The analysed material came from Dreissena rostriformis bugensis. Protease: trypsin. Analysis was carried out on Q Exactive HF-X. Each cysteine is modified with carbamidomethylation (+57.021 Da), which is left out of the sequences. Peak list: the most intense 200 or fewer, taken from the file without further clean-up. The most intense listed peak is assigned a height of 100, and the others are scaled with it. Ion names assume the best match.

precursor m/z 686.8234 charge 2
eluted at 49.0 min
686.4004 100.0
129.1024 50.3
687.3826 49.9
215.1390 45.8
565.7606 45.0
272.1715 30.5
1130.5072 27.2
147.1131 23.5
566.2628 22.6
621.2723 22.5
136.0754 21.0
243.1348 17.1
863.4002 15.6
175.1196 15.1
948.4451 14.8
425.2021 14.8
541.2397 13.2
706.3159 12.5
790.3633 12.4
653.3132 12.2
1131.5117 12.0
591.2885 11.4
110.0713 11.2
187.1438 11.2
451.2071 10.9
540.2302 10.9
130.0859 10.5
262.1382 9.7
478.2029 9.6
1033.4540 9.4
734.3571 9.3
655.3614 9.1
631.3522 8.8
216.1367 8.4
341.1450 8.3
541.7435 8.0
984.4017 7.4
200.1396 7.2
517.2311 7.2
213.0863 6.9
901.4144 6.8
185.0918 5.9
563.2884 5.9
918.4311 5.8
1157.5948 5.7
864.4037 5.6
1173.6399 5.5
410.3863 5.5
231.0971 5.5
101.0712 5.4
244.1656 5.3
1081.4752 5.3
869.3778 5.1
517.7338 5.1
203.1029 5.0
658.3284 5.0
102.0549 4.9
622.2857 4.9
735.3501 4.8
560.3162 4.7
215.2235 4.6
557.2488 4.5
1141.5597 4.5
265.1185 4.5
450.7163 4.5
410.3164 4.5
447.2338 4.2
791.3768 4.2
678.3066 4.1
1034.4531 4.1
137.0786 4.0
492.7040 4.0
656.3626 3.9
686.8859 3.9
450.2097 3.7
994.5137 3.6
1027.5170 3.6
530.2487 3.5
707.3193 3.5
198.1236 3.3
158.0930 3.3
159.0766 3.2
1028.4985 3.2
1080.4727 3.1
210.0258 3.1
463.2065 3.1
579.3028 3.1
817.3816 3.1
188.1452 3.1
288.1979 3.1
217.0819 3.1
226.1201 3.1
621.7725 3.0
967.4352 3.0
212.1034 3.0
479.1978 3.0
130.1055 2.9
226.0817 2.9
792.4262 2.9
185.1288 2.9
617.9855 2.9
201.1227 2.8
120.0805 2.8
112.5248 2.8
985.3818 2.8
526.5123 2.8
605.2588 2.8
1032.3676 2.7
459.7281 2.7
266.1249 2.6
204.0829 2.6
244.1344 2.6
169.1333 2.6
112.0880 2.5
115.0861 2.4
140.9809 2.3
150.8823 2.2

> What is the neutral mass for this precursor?
1371.632 Da, found by subtracting 1.00728 from the m/z and multiplying the difference by 2.

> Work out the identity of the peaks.
147.1131,y1
262.1382,y2
425.2021,y3
540.2302,y4
653.3132,y5
790.3633,y6
918.4311,y7
459.7281,y7 2+
1033.4540,y8
517.2311,y8 2+
1130.5072,y9
565.7606,y9 2+
243.1348,b2
948.4451,b8
129.1024,y1-H2O
130.0859,y1-NH3
901.4144,y7-NH3
450.7163,y7-H2O 2+
451.2071,y7-NH3 2+
557.2488,y9-NH3 2+
621.2723,y10-H2O 2+
605.2588,b10-NH3 2+
215.1390,a2
678.3066,precursor-NH3 2+
185.0918,internal-PD-CO
213.0863,internal-PD
266.1249,internal-QH
341.1450,internal-PDQ
478.2029,internal-PDQH
591.2885,internal-PDQHI
706.3159,internal-PDQHID
101.0712,immonium Q
102.0549,immonium E
110.0713,immonium H
136.0754,immonium Y
130.1055,y1-H2O iso1
137.0786,immonium Y iso1
517.7338,y8 2+ iso1
566.2628,y9 2+ iso1
621.7725,y10-H2O 2+ iso1
707.3193,internal-PDQHID iso1
1034.4531,y8 iso1
1131.5117,y9 iso1

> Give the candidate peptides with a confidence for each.
LEPDQHIDYDK - 99%

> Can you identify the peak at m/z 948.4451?
m/z 948.4451 is b8: the first 8 residues (LEPDQHID), charge 1+.